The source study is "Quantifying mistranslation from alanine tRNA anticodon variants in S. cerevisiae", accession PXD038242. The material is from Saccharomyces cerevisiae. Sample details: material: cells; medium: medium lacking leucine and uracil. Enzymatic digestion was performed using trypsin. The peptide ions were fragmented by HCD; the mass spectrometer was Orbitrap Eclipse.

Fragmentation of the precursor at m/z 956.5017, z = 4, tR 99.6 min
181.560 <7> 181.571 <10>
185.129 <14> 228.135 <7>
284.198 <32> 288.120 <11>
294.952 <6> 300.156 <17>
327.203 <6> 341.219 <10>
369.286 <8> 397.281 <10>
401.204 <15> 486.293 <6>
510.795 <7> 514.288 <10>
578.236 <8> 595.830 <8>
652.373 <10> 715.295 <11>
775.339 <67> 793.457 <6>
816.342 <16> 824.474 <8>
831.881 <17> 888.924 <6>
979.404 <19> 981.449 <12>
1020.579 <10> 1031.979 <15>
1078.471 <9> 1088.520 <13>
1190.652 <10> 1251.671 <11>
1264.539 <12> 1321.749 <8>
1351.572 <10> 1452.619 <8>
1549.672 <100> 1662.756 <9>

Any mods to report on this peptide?
Yes. Reportable: acetylation on K11 and carbamidomethylation on C35.

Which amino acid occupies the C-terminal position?
Arginine (R).

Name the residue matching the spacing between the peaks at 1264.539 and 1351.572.
Peak-to-peak difference 87.033; matches serine (S), residue mass 87.032.

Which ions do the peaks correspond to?
b(2) 185.129, internal-GK(+42.01) 228.135, b(3) 284.198, internal-TGE 288.120, internal-GEL 300.156, internal-INV 327.203, internal-LIN 341.219, a(4) 369.286, b(4) 397.281, internal-LTGE 401.204, b(11) 2+ 510.795, y(4) 578.236, b(13)-H2O 2+ 595.830, b(14)-H2O 2+ 652.373, y(5) 715.295, y(13) 2+ 775.339, b(9) 793.457, y(6) 816.342, b(17) 2+ 824.474, y(14) 2+ 831.881, y(7) 979.404, y(17) 2+ 981.449, b(11) 1020.579, y(18) 2+ 1031.979, y(8) 1078.471, y(19) 2+ 1088.520, b(13)-H2O 1190.652, y(10) 1264.539, b(14) 1321.749, y(11) 1351.572, y(12) 1452.619, y(13) 1549.672, y(14) 1662.756

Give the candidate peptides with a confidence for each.
IAVIGPNGAGK(+42.01)STLINVLTGELLPTSGEVYTHENC(+57.02)R
How sure: secure

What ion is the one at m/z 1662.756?
m/z 1662.756, ion y(14), the last 14 residues (LPTSGEVYTHENCR), charge 1+.

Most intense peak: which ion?
m/z: 1549.672 | Ion: y(13) | Description: the last 13 residues (PTSGEVYTHENCR), charge 1+